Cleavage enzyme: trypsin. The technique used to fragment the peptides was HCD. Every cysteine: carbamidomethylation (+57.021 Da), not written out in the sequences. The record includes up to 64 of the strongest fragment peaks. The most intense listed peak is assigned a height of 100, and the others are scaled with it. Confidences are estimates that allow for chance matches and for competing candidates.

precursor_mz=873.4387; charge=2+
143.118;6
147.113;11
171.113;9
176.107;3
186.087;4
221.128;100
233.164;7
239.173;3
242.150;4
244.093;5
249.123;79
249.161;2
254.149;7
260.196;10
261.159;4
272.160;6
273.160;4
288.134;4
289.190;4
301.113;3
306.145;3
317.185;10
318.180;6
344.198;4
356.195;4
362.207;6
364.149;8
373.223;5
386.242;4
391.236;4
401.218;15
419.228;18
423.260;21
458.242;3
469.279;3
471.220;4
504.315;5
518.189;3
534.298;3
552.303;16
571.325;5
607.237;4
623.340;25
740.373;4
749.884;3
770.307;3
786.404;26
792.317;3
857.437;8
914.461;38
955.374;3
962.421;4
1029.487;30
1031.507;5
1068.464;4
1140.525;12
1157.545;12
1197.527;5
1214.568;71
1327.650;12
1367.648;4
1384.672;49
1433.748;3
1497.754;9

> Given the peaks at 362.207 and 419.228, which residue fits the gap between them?
Difference 57.021, in line with glycine (G) (residue mass 57.021).

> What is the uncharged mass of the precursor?
1744.863 Da, calculated as (m/z − 1.00728) × 2.

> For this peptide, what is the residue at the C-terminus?
Lysine, K.

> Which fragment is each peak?
143.118 [IG-CO internal] | 147.113 [y(1)] | 171.113 [IG internal] | 186.087 [GQ internal] | 221.128 [a(2)] | 233.164 [FI-CO internal] | 244.093 [QD internal] | 249.123 [b(2)] | 260.196 [y(2)] | 261.159 [FI internal] | 301.113 [GQD internal] | 306.145 [AYA internal] | 318.180 [FIG internal] | 344.198 [b(3)-H2O] | 356.195 [GLGQ internal] | 362.207 [b(3)] | 364.149 [YAE internal] | 391.236 [a(4)] | 401.218 [b(4)-H2O] | 419.228 [b(4)] | 423.260 [y(3)] | 552.303 [y(4)] | 571.325 [b(6)-H2O] | 623.340 [y(5)] | 740.373 [y(14)-H2O²⁺] | 786.404 [y(6)] | 857.437 [y(7)] | 914.461 [y(8)] | 1029.487 [y(9)] | 1140.525 [y(10)-NH3] | 1157.545 [y(10)] | 1214.568 [y(11)] | 1327.650 [y(12)] | 1367.648 [y(13)-NH3] | 1384.672 [y(13)] | 1497.754 [y(14)]

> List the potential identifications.
#1 TFIGLGQDGAYAEYLK	confident

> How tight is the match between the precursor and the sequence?
The calculated value is m/z 873.4409, and the resulting error is -2.5 ppm.